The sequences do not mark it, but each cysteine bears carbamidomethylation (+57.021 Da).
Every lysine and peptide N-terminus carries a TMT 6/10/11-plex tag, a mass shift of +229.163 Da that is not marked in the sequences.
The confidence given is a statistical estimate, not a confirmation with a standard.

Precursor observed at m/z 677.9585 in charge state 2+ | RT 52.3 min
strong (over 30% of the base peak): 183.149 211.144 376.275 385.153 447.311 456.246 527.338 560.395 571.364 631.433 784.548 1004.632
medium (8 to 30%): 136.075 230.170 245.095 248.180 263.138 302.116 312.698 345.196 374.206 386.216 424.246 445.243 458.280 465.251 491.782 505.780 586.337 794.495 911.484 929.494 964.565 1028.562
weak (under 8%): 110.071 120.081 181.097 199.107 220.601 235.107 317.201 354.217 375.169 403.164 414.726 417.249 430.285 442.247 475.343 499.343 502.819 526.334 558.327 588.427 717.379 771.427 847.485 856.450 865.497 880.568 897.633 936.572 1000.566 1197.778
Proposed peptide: DILPVLVK
How sure: 0.99
Modifications: only the fixed ones
Precursor error: +1.7 ppm
Bond coverage: 6 of 7
Protein: AarF/ABC1/UbiB kinase family protein (DQK91_20570, A0A6P1ZCA6)
Location: 424-431
Species: Oceanidesulfovibrio marinus
Neutral mass: 1353.902 Da
Order taken from the database: P4-V5
Labelled peaks: y1 +K = 376.28 | y2 +V = 475.34 | y3 +L = 588.43 | y5 +PV = 784.55 | y6 +L = 897.63 | b1 +D = 345.20 | b2 +I = 458.28 | b3 +L = 571.36 | b6 +PVL = 880.57 | a1 = 317.20 | a2 = 430.29 | tag ion = 230.17
Probable co-eluting peptide: SPLPM[+15.9949]GTVPLYALAK, 3+, precursor 678.07. Ions: y2 = 447.31 | b3 = 527.34 | y3 = 560.40 | y4 = 631.43 | b5 = 771.43 | y5 = 794.50 | b7 = 929.49 | y7 = 1004.63 | b8 = 1028.56

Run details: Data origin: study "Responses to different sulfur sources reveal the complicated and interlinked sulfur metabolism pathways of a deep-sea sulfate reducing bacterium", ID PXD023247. Organism: Oceanidesulfovibrio marinus. Recorded for this sample: run type: fraction series; strain: CS1; material: cells. Digested with trypsin. Precursors were fragmented using HCD; instrument: Q Exactive Plus.